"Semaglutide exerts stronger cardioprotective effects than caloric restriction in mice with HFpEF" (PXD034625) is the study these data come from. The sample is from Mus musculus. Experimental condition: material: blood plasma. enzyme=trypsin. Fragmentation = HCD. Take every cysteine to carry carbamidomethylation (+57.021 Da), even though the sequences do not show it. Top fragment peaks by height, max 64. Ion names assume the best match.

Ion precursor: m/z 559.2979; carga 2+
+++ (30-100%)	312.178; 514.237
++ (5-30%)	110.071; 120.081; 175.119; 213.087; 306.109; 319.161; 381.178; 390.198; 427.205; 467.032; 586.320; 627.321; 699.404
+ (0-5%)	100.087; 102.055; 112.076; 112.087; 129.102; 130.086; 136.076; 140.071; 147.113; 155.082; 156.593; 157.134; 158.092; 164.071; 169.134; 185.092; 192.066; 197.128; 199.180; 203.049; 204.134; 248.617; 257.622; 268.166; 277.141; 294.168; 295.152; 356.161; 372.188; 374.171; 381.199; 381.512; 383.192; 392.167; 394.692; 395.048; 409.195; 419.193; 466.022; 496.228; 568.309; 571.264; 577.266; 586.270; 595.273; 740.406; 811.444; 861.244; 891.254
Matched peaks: 306.109 (b2); 586.320 (y6); 390.198 (y4); 319.161 (y3); 699.404 (y7); 204.134 (y2); 164.071 (a1); 383.192 (int PVAD); 268.166 (int PVA); 129.102 (y1-H2O); 419.193 (b3); 568.309 (y6-H2O); 192.066 (b1); 147.113 (y1); 136.076 (imm Y); 372.188 (y4-H2O); 130.086 (y1-NH3)
Proposed sequence: (+27.99)-YNILPVADGK
Estimated probability: 0.90
Mods: formylation on the N-terminus
Calculated monoisotopic mass: 1116.5815 Da
Mass error: -0.2 ppm
Intensity explained: 24%
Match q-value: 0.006
Species: Mus musculus
Measured neutral mass: 1116.581 Da
Stretches of unproven order: P5-V6